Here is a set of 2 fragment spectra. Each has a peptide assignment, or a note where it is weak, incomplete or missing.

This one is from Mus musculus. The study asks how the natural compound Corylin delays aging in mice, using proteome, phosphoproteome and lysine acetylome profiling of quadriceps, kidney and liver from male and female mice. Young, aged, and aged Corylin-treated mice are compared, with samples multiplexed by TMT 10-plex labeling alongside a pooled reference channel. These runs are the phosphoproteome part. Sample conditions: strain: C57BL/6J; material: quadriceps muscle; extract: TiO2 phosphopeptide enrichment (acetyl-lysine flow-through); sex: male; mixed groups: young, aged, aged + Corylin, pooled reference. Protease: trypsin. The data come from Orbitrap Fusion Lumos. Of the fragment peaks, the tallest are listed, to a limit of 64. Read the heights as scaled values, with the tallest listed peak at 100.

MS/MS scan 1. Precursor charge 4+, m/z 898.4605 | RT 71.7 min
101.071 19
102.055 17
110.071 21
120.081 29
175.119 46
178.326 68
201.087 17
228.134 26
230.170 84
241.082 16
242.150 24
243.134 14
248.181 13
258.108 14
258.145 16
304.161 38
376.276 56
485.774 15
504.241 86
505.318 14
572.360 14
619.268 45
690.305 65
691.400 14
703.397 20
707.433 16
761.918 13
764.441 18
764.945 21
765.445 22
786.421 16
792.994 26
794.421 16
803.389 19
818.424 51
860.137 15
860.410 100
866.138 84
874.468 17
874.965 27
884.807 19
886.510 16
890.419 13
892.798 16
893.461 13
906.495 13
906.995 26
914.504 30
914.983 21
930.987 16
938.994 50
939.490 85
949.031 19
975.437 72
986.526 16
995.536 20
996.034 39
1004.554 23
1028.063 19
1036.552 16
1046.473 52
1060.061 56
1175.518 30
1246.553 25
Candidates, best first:
1. [TMT6plex]-M[Oxidation]VALMQEK[TMT6plex]N[Deamidated]DLQLQVQAEADGLADAEER (confidence 0.55)
2. [TMT6plex]-MVALM[Oxidation]QEK[TMT6plex]N[Deamidated]DLQLQVQAEADGLADAEER (confidence 0.30)
3. [TMT6plex]-MVALM[Oxidation]Q[Deamidated]EK[TMT6plex]NDLQLQVQAEADGLADAEER (confidence 0.10)
Too few site-determining ions to place the modification firmly.
Taxon: Mus musculus
Interpreted peaks for the leading candidate: 175.119 y1; 304.161 y2; 504.241 y4; 619.268 y5; 690.305 y6; 803.389 y7; 860.410 y8; 975.437 y9; 1046.473 y10; 1175.518 y11; 1246.553 y12; 703.397 b8++; 818.424 b10++; 874.965 b11++; 938.994 b12++; 995.536 b13++; 986.526 b13-H2O++; 242.150 internal GLA; 258.108 internal ADA; 101.071 imm. Q; 102.055 imm. E; 230.170 intact tag; 939.490 b12++ isotope; 996.034 b13++ isotope

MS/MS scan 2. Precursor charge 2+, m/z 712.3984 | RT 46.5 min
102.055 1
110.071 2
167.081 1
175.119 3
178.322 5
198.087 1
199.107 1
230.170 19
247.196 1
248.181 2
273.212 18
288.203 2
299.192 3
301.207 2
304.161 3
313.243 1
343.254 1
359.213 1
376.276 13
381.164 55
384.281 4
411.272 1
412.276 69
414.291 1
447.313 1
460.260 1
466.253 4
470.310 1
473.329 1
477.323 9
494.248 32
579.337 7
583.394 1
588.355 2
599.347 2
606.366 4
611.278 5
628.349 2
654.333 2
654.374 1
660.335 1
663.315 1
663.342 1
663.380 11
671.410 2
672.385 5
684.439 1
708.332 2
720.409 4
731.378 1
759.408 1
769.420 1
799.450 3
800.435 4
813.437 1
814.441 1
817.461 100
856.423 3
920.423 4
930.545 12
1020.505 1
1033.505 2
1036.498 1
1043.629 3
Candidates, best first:
1. [TMT6plex]-C[Trioxidation]IIPNETK[TMT6plex] (confidence 0.45)
2. [TMT6plex]-C[Trioxidation]LIPNETK[TMT6plex] (confidence 0.45)
The I/L forms fit the peaks equally well.
Interpreted peaks for the leading candidate: 376.276 y1; 477.323 y2; 606.366 y3; 720.409 y4; 817.461 y5; 930.545 y6; 1043.629 y7; 381.164 b1; 494.248 b2; 588.355 y3-H2O; 799.450 y5-H2O; 800.435 y5-NH3; 466.253 a2; 579.337 a3; 102.055 imm. E; 230.170 intact tag